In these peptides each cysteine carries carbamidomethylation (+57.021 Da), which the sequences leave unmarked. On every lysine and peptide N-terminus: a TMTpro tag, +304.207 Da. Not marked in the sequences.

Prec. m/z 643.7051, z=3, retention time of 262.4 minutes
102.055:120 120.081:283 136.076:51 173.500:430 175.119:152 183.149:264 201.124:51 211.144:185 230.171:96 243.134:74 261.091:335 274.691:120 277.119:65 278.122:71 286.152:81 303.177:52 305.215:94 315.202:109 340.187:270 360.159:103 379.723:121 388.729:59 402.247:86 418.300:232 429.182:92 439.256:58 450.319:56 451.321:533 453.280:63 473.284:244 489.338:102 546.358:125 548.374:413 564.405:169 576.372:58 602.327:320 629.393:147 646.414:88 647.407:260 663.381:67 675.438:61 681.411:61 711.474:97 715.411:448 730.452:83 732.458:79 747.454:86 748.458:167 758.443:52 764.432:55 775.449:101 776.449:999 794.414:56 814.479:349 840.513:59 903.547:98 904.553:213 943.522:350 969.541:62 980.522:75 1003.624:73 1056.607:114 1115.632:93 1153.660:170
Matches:
- LAGTQ(+0.98)PLEVLEAVQR	99%
Formula: C79[13C]7H146N20[15N]2O27
Mass error: +1.6 ppm
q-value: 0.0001
Protein: Ubiquitin-like modifier-activating enzyme 1 (Uba1, Q02053)
Position in protein: 679-693
Precursor neutral mass: 1928.093 Da
Order not shown by the fragments: none
Assignments: immonium E at 102.055 | y_1 at 175.119 | PL-CO internal at 183.149 | PL internal at 211.144 | LE internal at 243.134 | y_2-NH3 at 286.152 | y_2 at 303.177 | tag ion at 305.215 | Q(+0.98)PL internal at 340.187 | y_3 at 402.247 | b_1 at 418.300 | PLEV internal at 439.256 | y_4 at 473.284 | b_2 at 489.338 | b_3 at 546.358 | y_5 at 602.327 | b_4-H2O at 629.393 | b_4 at 647.407 | y_6 at 715.411 | a_5 at 748.458 | b_5-H2O at 758.443 | b_5 at 776.449 | y_7 at 814.479 | y_8 at 943.522 | y_9 at 1056.607 | b_8 at 1115.632 | y_10 at 1153.660

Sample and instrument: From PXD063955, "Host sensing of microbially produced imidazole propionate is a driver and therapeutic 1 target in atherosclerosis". The origin of the sample is Mus musculus. Protease for the digest: trypsin. Run on Orbitrap Fusion, fragmented with HCD.